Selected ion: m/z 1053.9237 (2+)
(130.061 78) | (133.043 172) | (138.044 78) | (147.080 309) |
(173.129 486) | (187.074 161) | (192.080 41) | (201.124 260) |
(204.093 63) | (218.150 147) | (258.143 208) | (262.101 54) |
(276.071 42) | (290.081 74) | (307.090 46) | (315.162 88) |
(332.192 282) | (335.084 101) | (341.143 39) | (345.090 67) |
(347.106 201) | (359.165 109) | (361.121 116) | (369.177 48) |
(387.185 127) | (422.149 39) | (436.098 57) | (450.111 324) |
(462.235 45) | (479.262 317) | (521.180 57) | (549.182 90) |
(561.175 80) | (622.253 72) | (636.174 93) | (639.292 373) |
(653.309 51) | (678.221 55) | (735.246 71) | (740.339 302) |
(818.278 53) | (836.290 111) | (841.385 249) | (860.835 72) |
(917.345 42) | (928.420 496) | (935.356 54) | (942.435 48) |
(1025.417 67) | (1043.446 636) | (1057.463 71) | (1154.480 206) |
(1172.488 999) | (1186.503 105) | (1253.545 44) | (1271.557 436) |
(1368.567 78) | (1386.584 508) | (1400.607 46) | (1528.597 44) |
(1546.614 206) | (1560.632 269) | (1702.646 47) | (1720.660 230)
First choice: none found
Precursor neutral mass: 2105.833 Da

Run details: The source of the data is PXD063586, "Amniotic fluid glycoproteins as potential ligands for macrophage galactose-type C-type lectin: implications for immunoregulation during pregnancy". Species sampled: Homo sapiens. Sample details: material: amniotic fluid. Digest: trypsin. The mass spectrometer was Orbitrap Exploris 480.